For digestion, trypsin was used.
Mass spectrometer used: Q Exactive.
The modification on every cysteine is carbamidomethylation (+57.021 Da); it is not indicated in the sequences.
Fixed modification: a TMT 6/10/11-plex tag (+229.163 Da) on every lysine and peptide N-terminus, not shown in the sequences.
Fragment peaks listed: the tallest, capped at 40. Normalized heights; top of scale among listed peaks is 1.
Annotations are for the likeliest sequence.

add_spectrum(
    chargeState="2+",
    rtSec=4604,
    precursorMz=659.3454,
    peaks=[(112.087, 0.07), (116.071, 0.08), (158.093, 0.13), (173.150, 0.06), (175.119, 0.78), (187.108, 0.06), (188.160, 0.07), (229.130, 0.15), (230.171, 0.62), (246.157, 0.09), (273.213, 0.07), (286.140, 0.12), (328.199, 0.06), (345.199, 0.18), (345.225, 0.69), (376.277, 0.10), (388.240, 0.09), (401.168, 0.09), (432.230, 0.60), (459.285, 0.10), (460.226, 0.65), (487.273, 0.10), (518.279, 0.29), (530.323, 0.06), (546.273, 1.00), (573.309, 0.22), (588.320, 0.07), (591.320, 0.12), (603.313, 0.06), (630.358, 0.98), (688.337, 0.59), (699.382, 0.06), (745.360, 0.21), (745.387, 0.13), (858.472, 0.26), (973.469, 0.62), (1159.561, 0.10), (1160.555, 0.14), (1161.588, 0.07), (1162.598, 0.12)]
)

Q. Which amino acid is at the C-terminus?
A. Arginine, R.

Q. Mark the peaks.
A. 112.087 = Imm-R-NH3; 158.093 = y1-NH3; 175.119 = y1; 229.130 = y2-NH3; 230.171 = intact tag; 246.157 = y2; 286.140 = int(LN[+0.9840]G); 328.199 = y3-NH3; 345.199 = b1; 345.225 = y3; 401.168 = int(DLN[+0.9840]G); 432.230 = a2; 460.226 = b2; 573.309 = b3; 630.358 = y6; 688.337 = b4; 745.360 = b5; 745.387 = y7; 858.472 = y8; 973.469 = b7

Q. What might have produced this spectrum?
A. DDLN[+0.9840]GLDVAR (99%)

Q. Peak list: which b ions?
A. b1, b2, b3, b4, b5 and b7.

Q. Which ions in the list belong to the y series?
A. y1, y2, y3, y6, y7 and y8.

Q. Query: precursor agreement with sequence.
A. The expected m/z is 659.3460, making the error -0.9 ppm.

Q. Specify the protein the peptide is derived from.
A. Homoserine dehydrogenase (HOM6, P31116), residues 213 to 222.